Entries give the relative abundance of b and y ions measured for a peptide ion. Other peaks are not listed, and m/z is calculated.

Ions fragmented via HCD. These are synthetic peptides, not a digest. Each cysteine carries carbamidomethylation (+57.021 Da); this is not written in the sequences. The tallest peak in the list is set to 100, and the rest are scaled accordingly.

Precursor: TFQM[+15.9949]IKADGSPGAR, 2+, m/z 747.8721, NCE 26
175.12 18 y1
249.12 9 b2
377.18 27 b3
400.23 27 y4
524.22 45 b4
544.28 55 y6
559.78 27 y11(2+)
623.81 73 y12(2+)
637.30 18 b5
659.31 36 y7
697.35 18 y13(2+)
730.35 100 y8
858.44 91 y9
951.46 18 b8
971.53 36 y10
1118.56 18 y11

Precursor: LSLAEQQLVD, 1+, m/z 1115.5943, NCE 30
201.12 16 b2
233.11 10 y2
314.21 14 b3
385.24 44 b4
514.29 36 b5
642.35 51 b6
770.40 100 b7
883.49 49 b8
982.56 11 b9

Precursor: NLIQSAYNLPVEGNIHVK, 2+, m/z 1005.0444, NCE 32
228.13 55 b2
246.18 3 y2
341.22 37 b3
383.24 20 y3
496.32 3 y4
556.31 2 b5
627.35 3 b6
667.39 15 y6
790.41 3 b7
796.43 10 y7
992.55 100 y9
1017.54 6 b9
1105.64 17 y10
1219.68 22 y11
1382.74 30 y12
1453.78 12 y13
1540.81 21 y14
1668.87 7 y15
1781.95 2 y16

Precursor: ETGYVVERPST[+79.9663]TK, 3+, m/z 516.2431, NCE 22
147.11 1 y1
231.10 4 b2
385.18 1 y6(2+)
449.71 5 y7(2+)
499.24 18 y8(2+)
516.26 100 b9(2+)
548.77 22 y9(2+)
630.31 2 y10(2+)
658.82 10 y11(2+)
709.34 1 y12(2+)

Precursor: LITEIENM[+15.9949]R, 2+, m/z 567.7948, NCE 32
175.12 4 y1
227.18 40 b2
322.15 2 y2
328.22 8 b3
339.67 3 y5(2+)
436.20 13 y3
454.71 4 y7(2+)
457.27 6 b4
565.24 31 y4
678.32 44 y5
807.37 21 y6
908.41 100 y7
1021.50 4 y8

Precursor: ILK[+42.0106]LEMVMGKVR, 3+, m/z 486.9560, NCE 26
175.12 2 y1
227.18 9 b2
274.19 2 y2
295.68 5 y5(2+)
345.21 2 y6(2+)
397.28 9 b3
402.28 2 y3
410.73 5 y7(2+)
459.30 14 y4
475.25 7 y8(2+)
510.36 1 b4
531.79 31 y9(2+)
590.34 20 y5
616.85 100 y10(2+)
639.41 5 b5
673.39 53 y11(2+)
689.41 6 y6
770.45 5 b6
820.45 7 y7
869.52 1 b7
949.50 11 y8
1062.58 7 y9

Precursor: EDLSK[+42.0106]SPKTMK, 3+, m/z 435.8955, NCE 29
147.11 13 y1
245.08 5 b2
278.15 4 y2
302.68 4 y5(2+)
346.19 19 y6(2+)
379.20 7 y3
431.25 35 y7(2+)
474.76 100 y8(2+)
507.30 3 y4
531.30 16 y9(2+)
588.82 6 y10(2+)
604.35 28 y5
691.38 44 y6
861.49 5 y7
948.52 5 y8

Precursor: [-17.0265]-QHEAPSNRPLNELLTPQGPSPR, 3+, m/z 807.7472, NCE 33
175.12 2 y1
249.10 89 b2
272.17 4 y2
369.70 12 y7(2+)
378.14 100 b3
449.18 51 b4
456.26 4 y4
513.28 16 y5
614.30 5 b11(2+)
641.34 5 y6
678.82 26 b12(2+)
735.36 5 b13(2+)
738.39 50 y7
837.97 3 y15(2+)
839.44 22 y8
903.41 3 b8
938.51 6 y17(2+)
952.52 21 y9
987.03 94 y18(2+)
1022.55 37 y19(2+)
1065.61 8 y10
1087.07 22 y20(2+)
1356.63 3 b12
1518.83 6 y14

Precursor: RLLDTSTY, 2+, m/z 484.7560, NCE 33
182.08 100 y1
270.19 4 b2
283.13 22 y2
383.28 11 b3
498.30 57 b4
599.35 24 b5
686.38 30 b6
787.43 25 b7

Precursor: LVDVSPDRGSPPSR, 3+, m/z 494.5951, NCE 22
213.16 18 b2
328.19 5 b3
427.26 1 b4
484.75 5 y9(2+)
528.27 14 y10(2+)
577.80 10 y11(2+)
635.31 100 y12(2+)
684.85 9 y13(2+)

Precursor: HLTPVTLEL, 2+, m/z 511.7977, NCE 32
132.10 84 y1
225.13 9 b4(2+)
251.15 57 b2
261.14 12 y2
274.66 2 b5(2+)
325.19 24 b6(2+)
352.20 90 b3
374.23 3 y3
449.25 5 b4
548.32 60 b5
649.37 100 b6
762.45 52 b7
891.49 31 b8